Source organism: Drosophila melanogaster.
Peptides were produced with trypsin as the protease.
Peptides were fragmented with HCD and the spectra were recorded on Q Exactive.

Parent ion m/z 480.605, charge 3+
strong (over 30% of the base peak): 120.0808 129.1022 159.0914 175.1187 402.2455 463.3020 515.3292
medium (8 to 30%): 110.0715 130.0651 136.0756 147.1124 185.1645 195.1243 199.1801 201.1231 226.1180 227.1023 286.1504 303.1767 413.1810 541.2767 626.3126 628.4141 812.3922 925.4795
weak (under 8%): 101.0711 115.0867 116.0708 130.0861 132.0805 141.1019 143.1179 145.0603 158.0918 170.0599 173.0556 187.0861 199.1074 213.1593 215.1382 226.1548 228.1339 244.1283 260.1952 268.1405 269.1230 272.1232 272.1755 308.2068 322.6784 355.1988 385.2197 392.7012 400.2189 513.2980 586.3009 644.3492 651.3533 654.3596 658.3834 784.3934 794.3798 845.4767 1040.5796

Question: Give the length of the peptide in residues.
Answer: Number of residues: 12.

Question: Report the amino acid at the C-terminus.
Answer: R, arginine.

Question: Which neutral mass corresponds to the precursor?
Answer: 1438.793 Da, i.e. (m/z − 1.00728) × 3.

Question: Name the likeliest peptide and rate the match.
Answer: N(+0.98)GVKPEWLIVQR [0.98]

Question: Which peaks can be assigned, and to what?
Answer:
y4 515.33
y3 402.25
Imm-W 159.09
y1 175.12
y5 628.41
y2 303.18
b7 812.39
y2-NH3 286.15
b6 626.31
int(PE) 227.10
int(PEW) 413.18
int(KPEW) 541.28
b8 925.48
int(IV-CO) 185.16
int(VQ) 228.13
Imm-Q 101.07
y3-NH3 385.22
a3 244.13
y1-NH3 158.09
b2 173.06
a2 145.06
int(KPE) 355.20
int(PE-CO) 199.11
b3 272.12
y8 1040.58
int(IV) 213.16
b4 400.22
b7-H2O 794.38
a7 784.39
int(KP) 226.15

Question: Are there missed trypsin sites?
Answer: Zero missed sites.